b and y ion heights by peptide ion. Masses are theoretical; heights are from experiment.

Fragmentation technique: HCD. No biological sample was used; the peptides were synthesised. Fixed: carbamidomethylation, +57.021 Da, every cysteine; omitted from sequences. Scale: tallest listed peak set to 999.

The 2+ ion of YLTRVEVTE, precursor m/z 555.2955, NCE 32
148.060:609 [y1]
249.108:659 [y2]
277.155:120 [b2]
381.711:40 [b6 2+]
481.769:60 [b8 2+]
534.303:90 [b4]
762.414:999 [b6]
833.436:709 [y7]
861.483:749 [b7]
946.520:100 [y8]
962.531:250 [b8]

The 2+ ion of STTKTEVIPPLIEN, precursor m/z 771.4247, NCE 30
133.061:60 [y1]
262.103:60 [y2]
375.187:40 [y3]
418.230:20 [b4]
430.740:10 [b8 2+]
479.266:80 [b9 2+]
519.277:30 [b5]
527.793:30 [b10 2+]
584.335:20 [b11 2+]
585.324:40 [y5]
640.877:30 [b12 2+]
648.320:40 [b6]
682.377:999 [y6]
747.388:130 [b7]
795.461:20 [y7]
860.472:480 [b8]
957.525:30 [b9]
1167.662:120 [b11]
1280.746:70 [b12]

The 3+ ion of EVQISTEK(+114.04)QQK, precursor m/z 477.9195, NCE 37
138.089:320 [y2 2+]
147.113:999 [y1]
275.171:290 [y2]
357.177:200 [b3]
403.230:250 [y3]
438.233:190 [y6 2+]
645.368:779 [y4]
774.410:759 [y5]
875.458:420 [y6]
962.490:969 [y7]

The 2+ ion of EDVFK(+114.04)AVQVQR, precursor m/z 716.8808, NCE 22
175.119:170 [y1]
245.077:90 [b2]
303.178:310 [y2]
344.145:210 [b3]
402.246:280 [y3]
471.778:130 [y7 2+]
491.214:70 [b4]
530.305:649 [y4]
545.312:599 [y8 2+]
594.846:410 [y9 2+]
629.373:380 [y5]
652.359:40 [y10 2+]
700.410:999 [y6]
733.352:370 [b5]
804.389:160 [b6]
903.457:300 [b7]
942.548:390 [y7]
1031.516:160 [b8]
1089.616:230 [y8]
1130.584:170 [b9]
1188.685:20 [y9]
1258.643:110 [b10]

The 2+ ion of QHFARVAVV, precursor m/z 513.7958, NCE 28
118.086:100 [y1]
217.155:150 [y2]
266.125:110 [b2]
370.204:10 [b6 2+]
405.722:90 [b7 2+]
413.193:40 [b3]
449.767:250 [y8 2+]
455.256:170 [b8 2+]
543.361:80 [y5]
614.398:280 [y6]
761.467:999 [y7]
810.437:60 [b7]
898.526:20 [y8]
909.505:40 [b8]

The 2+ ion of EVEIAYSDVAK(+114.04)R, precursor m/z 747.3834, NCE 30
175.119:90 [y1]
229.118:230 [b2]
358.161:549 [b3]
417.257:50 [y2]
471.245:140 [b4]
476.746:40 [y7 2+]
488.294:140 [y3]
512.265:30 [y8 2+]
542.282:110 [b5]
568.807:30 [y9 2+]
587.362:180 [y4]
633.328:30 [y10 2+]
702.389:190 [y5]
705.345:20 [b6]
789.421:669 [y6]
952.485:919 [y7]
1023.522:999 [y8]
1136.606:260 [y9]
1265.648:140 [y10]

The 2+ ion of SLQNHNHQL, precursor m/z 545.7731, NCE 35
132.102:130 [y1]
201.123:849 [b2]
260.160:360 [y2]
329.182:280 [b3]
381.686:140 [y6 2+]
397.219:619 [y3]
416.196:769 [b7 2+]
443.225:70 [b4]
445.715:320 [y7 2+]
480.226:709 [b8 2+]
502.257:190 [y8 2+]
511.262:410 [y4]
580.284:320 [b5]
648.321:500 [y5]
694.327:549 [b6]
762.364:659 [y6]
831.386:999 [b7]
890.423:400 [y7]

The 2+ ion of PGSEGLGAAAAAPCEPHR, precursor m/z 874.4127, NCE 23
175.119:90 [y1]
371.156:140 [b4]
409.231:170 [y3]
428.178:20 [b5]
541.262:230 [b6]
598.283:60 [b7]
669.320:180 [b8]
689.338:30 [y14 2+]
698.304:20 [y5]
740.357:300 [b9]
753.860:20 [y15 2+]
795.357:999 [y6]
797.376:80 [y16 2+]
811.394:290 [b10]
825.886:80 [y17 2+]
866.394:539 [y7]
882.432:370 [b11]
937.431:390 [y8]
953.469:649 [b12]
1008.468:330 [y9]
1079.505:250 [y10]
1150.542:110 [y11]
1207.564:260 [y12]
1339.595:110 [b15]
1377.669:90 [y14]

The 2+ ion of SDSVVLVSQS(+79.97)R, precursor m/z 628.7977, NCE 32
175.119:529 [y1]
203.066:749 [b2]
290.098:999 [b3]
389.167:699 [b4]
488.235:290 [b5]
557.208:529 [y4]
656.276:210 [y5]
769.360:809 [y6]
868.429:779 [y7]

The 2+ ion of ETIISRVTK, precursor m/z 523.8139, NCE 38
147.113:110 [y1]
231.098:200 [b2]
248.160:90 [y2]
344.182:30 [b3]
347.229:30 [y3]
352.227:70 [y6 2+]
408.769:70 [y7 2+]
459.293:30 [y8 2+]
503.330:70 [y4]
590.362:829 [y5]
700.399:50 [b6]
703.446:999 [y6]
816.530:390 [y7]
900.515:30 [b8]
917.578:50 [y8]